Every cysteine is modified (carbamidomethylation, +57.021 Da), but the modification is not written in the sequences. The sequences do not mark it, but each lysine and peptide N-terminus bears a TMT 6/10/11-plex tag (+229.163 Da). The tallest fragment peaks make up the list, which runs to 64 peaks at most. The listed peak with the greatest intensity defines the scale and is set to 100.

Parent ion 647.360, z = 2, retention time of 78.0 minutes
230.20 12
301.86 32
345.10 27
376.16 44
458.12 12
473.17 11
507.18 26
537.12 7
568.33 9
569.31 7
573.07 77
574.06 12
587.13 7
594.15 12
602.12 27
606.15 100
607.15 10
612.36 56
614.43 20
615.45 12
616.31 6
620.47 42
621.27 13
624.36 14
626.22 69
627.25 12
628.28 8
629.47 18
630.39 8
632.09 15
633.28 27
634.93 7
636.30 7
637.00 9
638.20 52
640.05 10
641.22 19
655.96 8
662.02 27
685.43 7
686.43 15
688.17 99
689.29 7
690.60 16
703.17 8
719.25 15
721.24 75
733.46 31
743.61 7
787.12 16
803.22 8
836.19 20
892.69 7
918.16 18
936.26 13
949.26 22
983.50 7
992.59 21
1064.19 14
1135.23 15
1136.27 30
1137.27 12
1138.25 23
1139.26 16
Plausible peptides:
1. DLDDVMK, 99%
Formula: C50[13C]8H98N10[15N]2O18S | Monoisotopic mass: 1292.7052 Da | Explained intensity: 44% | Bond coverage: 6 of 6 | Taxon: Mus musculus | Measured neutral mass: 1292.705 Da | Order taken from the database: none
Annotated peaks: 376.16 is y1 +K, 507.18 is y2 +M, 606.15 is y3 +V, 721.24 is y4 +D, 836.19 is y5 +D, 949.26 is y6 +L, 345.10 is b1 +D, 458.12 is b2 +L, 573.07 is b3 +D, 688.17 is b4 +D, 787.12 is b5 +V, 918.16 is b6 +M, 703.17 is y4-H2O, 638.20 is precursor-H2O²⁺, 574.06 is b3 M+1, 607.15 is y3 M+1, 689.29 is b4 M+1

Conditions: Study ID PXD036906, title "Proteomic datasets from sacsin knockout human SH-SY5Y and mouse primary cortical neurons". organism=Mus musculus. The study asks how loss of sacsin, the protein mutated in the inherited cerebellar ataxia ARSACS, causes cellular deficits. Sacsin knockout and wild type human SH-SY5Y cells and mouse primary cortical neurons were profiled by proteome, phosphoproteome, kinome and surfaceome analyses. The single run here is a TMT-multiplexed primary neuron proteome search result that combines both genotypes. Enzyme used for proteolysis: trypsin. Fragmentation was carried out by CID. Low-resolution MS/MS; allow 0.5 m/z on fragment masses.